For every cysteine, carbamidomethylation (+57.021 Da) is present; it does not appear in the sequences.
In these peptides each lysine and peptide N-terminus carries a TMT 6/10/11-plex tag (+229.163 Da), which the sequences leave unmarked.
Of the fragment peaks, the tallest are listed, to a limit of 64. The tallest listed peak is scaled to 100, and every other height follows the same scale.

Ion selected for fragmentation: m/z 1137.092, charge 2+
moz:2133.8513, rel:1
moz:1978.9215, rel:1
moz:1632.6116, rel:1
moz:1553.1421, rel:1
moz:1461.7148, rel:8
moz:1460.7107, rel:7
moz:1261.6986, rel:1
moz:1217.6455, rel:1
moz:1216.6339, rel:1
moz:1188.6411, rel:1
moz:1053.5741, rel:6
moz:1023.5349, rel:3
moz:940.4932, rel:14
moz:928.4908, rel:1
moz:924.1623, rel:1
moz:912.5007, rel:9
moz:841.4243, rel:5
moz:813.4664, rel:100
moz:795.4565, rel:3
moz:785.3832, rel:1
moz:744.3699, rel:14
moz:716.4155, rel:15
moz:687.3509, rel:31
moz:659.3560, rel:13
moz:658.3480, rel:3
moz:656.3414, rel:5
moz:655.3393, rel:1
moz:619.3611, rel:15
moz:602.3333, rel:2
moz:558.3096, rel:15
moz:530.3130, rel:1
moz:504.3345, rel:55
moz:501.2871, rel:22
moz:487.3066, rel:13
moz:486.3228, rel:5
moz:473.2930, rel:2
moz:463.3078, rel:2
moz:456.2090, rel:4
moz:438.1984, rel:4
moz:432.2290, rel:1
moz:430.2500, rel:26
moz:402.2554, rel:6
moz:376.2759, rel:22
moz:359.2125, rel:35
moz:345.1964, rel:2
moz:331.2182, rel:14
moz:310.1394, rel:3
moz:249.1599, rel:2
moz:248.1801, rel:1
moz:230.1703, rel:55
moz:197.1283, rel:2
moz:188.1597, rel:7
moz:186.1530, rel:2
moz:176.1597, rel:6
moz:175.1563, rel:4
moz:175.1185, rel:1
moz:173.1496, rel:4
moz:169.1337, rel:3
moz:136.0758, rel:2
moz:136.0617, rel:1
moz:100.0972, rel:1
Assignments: 376.2759 is y1; 504.3345 is y2; 619.3611 is y3; 716.4155 is y4; 813.4664 is y5; 928.4908 is y6; 359.2125 is b1; 430.2500 is b2; 501.2871 is b3; 558.3096 is b4; 687.3509 is b5; 744.3699 is b6; 841.4243 is b7; 940.4932 is b8; 1053.5741 is b9; 1216.6339 is b10; 1460.7107 is b12; 486.3228 is y2-H2O; 487.3066 is y2-NH3; 602.3333 is y3-NH3; 795.4565 is y5-H2O; 331.2182 is a1; 402.2554 is a2; 473.2930 is a3; 530.3130 is a4; 659.3560 is a5; 912.5007 is a8; 1188.6411 is a10; 169.1337 is internal PV-CO; 197.1283 is internal PV; 310.1394 is internal DPP; 438.1984 is internal PPDQ; 136.0758 is immonium Y; 230.1703 is intact tag; 1217.6455 is b10 isotope; 1461.7148 is b12 isotope
Peptide call: EAAGEGPVLYEDPPDQK - 99%
PTMs: only the fixed ones
Theoretical neutral mass: 2272.1629 Da
Matched intensity: 90%
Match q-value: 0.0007
Protein match: DNA repair nuclease/redox regulator APEX1 (Apex1, P28352)
Position in protein: 35-51
Measured neutral mass: 2272.169 Da

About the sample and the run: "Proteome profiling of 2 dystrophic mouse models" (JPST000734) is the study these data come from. Sample organism: Mus musculus. Sample details: strain: C57BL/6 background; material: tibialis anterior muscle; health: mixed: healthy and Duchenne muscular dystrophy models; multiplexed genotypes: wild type, mdx, mdx52 (3 mice each); fraction: IEF fraction 07. The proteins had been digested by trypsin. These are HCD spectra acquired on Q Exactive.